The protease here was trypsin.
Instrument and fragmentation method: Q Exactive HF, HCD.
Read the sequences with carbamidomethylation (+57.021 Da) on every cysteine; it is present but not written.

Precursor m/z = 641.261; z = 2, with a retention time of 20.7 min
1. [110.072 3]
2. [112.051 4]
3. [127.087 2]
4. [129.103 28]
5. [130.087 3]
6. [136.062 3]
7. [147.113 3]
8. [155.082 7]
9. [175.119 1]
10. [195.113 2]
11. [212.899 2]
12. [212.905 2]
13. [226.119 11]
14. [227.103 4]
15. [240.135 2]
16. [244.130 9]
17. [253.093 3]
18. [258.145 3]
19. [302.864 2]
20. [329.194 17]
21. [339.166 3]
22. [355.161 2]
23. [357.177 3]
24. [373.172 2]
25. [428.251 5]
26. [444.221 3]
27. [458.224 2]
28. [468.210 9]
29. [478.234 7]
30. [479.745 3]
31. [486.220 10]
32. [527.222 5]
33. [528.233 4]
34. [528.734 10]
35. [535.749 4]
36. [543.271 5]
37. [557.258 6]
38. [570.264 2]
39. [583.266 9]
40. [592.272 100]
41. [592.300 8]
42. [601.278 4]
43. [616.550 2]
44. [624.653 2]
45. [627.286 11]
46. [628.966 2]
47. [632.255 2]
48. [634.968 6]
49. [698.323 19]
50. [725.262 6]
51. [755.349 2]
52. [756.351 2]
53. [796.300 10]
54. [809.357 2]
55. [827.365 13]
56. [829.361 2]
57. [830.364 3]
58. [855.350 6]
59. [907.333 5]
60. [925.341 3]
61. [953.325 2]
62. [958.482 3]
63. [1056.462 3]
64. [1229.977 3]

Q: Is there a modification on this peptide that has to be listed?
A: Yes, list acetylation on the N-terminus and phosphorylation on S8.

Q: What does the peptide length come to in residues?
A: 12 amino acid residues.

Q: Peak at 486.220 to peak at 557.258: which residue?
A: The spacing comes out at 71.038. That corresponds to alanine (A), residue mass 71.037.

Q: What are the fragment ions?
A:
592.272 → parent-H3PO4 2+
698.323 → y8-H3PO4
329.194 → y3
827.365 → y9-H3PO4
627.286 → y7-H3PO4
796.300 → y8
486.220 → b4
244.130 → DK internal
468.210 → b4-H2O
478.234 → y10-H3PO4 2+
155.082 → GP internal
557.258 → b5
855.350 → b9-H3PO4
725.262 → y7
907.333 → y9-H2O
527.222 → y10 2+
535.749 → y11-H3PO4 2+
444.221 → y4
258.145 → KE internal
357.177 → b3
925.341 → y9
339.166 → b3-H2O
240.135 → KE-H2O internal
632.255 → parent-H2O 2+
953.325 → b9
570.264 → y6-H3PO4
373.172 → DKE internal
355.161 → DKE-H2O internal
458.224 → a4
127.087 → GP-CO internal
175.119 → y1

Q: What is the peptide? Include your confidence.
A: (ac)-ADKEAGGS(ph)DGPR
Confidence: 0.99

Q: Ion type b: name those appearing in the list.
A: b3, b4, b5 and b9.

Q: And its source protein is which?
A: Heat shock 70 kDa protein 12A (HSPA12A, O43301), residues 2 to 13.